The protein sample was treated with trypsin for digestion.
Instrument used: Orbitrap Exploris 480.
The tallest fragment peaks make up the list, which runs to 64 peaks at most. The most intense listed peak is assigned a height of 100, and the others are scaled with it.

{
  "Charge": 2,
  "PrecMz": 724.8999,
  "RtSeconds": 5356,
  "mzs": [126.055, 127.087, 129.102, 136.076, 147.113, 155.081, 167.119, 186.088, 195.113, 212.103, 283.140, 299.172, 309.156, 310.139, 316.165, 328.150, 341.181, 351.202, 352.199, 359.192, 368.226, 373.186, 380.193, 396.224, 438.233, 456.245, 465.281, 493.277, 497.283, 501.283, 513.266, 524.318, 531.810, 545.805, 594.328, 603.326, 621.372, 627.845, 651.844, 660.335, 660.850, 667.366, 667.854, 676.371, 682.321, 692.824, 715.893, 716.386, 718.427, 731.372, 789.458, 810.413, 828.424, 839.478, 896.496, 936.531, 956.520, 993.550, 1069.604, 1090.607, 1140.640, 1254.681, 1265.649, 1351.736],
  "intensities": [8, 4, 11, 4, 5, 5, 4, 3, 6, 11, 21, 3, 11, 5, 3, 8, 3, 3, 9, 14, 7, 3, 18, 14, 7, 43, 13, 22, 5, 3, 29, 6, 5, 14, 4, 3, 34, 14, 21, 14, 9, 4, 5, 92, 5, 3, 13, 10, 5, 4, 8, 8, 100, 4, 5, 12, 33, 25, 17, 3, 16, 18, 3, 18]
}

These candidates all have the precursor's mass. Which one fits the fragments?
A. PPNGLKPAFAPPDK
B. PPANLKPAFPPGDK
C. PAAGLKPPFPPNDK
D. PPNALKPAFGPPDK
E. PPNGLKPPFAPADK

PPNALKPAFGPPDK, labeled D. The b and y ion matches total 16 for A, 20 for B, 5 for C, 28 for D and 10 for E.

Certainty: 99%
Peak annotations: 828.424 y_8, 676.371 y_13²⁺, 456.245 y_4, 621.372 b_6, 956.520 y_9, 513.266 y_5, 993.550 b_10, 493.277 b_5, 283.140 int. PNA, 651.844 b_13²⁺, 380.193 b_4, 1254.681 y_12, 1351.736 y_13, 1069.604 y_10, 1140.640 y_11, 660.335 y_6, 627.845 y_12²⁺, 545.805 b_11²⁺, 359.192 y_3, 396.224 int. PNAL, 715.893 parent-H2O²⁺, 465.281 a_5, 936.531 b_9, 212.103 int. PN, 129.102 y_1-H2O, 309.156 b_3, 716.386 parent-NH3²⁺, 352.199 a_4, 810.413 y_8-H2O, 789.458 b_8, 438.233 y_4-H2O, 524.318 int. PNALK, 195.113 b_2, 155.081 int. GP, 147.113 y_1, 310.139 int. PPD, 667.854 y_13-NH3²⁺, 497.283 b_10²⁺, 718.427 b_7, 731.372 y_7, 127.087 int. GP-CO, 167.119 a_2, 667.366 y_13-H2O²⁺, 594.328 b_12²⁺, 1090.607 b_11, 341.181 y_3-H2O, 316.165 int. PAF, 186.088 int. NA, 351.202 b_7-NH3²⁺, 373.186 int. PAFG, 299.172 int. NAL